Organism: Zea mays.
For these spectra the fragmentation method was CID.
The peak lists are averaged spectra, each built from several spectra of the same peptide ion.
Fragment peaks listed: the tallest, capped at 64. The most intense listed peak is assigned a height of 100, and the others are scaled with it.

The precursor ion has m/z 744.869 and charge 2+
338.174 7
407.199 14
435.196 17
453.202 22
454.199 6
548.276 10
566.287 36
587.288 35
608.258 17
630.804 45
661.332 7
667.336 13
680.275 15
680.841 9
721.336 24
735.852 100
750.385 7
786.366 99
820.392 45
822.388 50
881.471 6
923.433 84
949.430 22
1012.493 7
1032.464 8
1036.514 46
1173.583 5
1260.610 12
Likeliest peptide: EVSHLTTLMNMGR
Certainty: secure, 99%
PTMs: none
Calculated mass: 1487.7225 Da
Stretches of unproven order: E1-V2, N10-R13
Peaks accounted for:
parent-H2O²⁺ 735.852
y8 923.433
y7 822.388
y9 1036.514
y11²⁺ 630.804
b5 566.287
y10²⁺ 587.288
y6 721.336
b4 453.202
y5 608.258
b4-H2O 435.196
b6 667.336
y11 1260.610
b5-H2O 548.276
b7-H2O 750.385
SHL internal 338.174
b9 1012.493
b8 881.471
b4+i 454.199
y10 1173.583